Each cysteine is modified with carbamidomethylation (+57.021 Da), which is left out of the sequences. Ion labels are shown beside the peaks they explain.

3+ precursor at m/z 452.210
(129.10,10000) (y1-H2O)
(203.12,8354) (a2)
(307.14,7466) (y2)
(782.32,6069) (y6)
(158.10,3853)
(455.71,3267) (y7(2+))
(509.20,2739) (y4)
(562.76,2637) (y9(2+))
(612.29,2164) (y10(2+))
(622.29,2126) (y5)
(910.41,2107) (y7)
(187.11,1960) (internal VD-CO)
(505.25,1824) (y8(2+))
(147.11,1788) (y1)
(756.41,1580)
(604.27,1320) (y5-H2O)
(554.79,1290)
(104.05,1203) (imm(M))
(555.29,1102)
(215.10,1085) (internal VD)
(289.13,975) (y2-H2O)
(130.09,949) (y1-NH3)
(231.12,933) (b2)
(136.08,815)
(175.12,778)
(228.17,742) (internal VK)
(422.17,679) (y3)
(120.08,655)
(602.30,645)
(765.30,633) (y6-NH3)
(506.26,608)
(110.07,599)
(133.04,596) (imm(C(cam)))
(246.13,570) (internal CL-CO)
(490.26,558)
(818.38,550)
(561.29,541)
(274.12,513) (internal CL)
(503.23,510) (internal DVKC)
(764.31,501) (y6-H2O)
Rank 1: MVDVKCLSDCK
Match probability: 99%
PTMs: only the fixed ones; Formula: C54H95N15O19S3; Theoretical neutral mass: 1353.6091 Da; Measured neutral mass: 1353.608 Da; Order not fixed by the main ion series: none

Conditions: Conditions of this sample: run type: standard. Note that fragmentation was by HCD. The sample consists of synthetic peptides.